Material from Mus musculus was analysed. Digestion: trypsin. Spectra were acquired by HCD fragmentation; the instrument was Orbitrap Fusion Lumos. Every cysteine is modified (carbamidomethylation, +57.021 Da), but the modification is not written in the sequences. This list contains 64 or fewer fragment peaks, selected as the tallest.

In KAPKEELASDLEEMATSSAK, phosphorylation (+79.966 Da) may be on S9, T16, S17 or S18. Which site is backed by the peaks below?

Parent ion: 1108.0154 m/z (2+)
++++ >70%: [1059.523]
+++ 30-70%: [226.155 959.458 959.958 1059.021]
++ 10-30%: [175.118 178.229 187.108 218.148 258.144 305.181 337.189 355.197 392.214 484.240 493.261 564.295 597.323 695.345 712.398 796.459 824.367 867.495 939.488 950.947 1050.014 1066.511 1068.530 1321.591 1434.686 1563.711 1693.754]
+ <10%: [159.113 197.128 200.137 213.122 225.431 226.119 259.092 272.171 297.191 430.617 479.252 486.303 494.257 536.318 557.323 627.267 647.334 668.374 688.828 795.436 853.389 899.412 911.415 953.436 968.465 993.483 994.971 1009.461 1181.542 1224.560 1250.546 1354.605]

On the basis of y5 at 493.261, y6 at 564.295 and y10 at 1066.511, the site that fits is S9, not T16. Ion(s) y4 at 392.214, y5 at 493.261 and y6 at 564.295: match for S9, no match for S17. Compatible with y4 at 392.214, y5 at 493.261 and y6 at 564.295: S9. Not compatible: S18. Modification site S9, peptide KAPKEELAS[Phospho]DLEEMATSSAK.

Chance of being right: 0.99
Labelled peaks:
1059.523	prec-H3PO4++ isotope
959.958	y18-H3PO4++ isotope
1059.021	prec-H3PO4++
959.458	y18-H3PO4++
226.155	internal PK
1321.591	y13-H3PO4
493.261	y5
392.214	y4
258.144	internal KE
1434.686	y14-H3PO4
564.295	y6
1066.511	y10
695.345	y7
1563.711	y15-H3PO4
867.495	b8
597.323	internal PKEEL
337.189	internal PKE-H2O
796.459	b7
305.181	y3
824.367	y8
218.148	y2
484.240	internal PKEE
355.197	internal PKE
1250.546	y12-H3PO4
536.318	b5-H2O
994.971	y19-H3PO4++
297.191	b3
953.436	y9
200.137	b2
1181.542	y11
853.389	b15-NH3++
259.092	internal EE
647.334	b12-H3PO4++